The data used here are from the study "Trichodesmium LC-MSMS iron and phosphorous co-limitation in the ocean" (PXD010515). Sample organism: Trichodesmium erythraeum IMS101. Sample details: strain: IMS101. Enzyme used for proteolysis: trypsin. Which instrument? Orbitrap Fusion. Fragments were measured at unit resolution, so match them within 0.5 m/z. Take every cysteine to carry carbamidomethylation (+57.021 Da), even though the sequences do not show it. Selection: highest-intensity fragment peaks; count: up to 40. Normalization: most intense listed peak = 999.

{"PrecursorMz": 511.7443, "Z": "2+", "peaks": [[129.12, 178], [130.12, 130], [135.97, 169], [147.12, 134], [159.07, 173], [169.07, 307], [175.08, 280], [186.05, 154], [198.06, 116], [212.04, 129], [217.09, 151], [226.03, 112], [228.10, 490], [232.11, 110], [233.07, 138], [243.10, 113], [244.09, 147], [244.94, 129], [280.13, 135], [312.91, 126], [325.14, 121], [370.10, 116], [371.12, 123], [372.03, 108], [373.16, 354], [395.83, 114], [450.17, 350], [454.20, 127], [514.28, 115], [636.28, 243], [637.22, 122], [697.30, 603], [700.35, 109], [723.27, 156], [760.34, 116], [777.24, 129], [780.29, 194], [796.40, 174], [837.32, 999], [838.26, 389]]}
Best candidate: GQGGSWFAGR
Match probability: 99%
Calculated monoisotopic mass: 1021.4730 Da
Protein match: Serine/threonine protein kinase (Tery_2829, Q110S1)
Residues: 302-311
Species: Trichodesmium erythraeum
Measured neutral mass: 1021.474 Da
Residues whose order the peaks leave open: G1-Q2, F7-A8
Peak annotations: 159.07 = imm W, 169.07 = b2-17, 175.08 = y1, 186.05 = b2, 226.03 = b3-17, 232.11 = y2, 243.10 = b3, 370.10 = b5-17, 450.17 = y4, 636.28 = y5, 637.22 = y5 13C, 723.27 = y6, 780.29 = y7, 837.32 = y8, 838.26 = y8 13C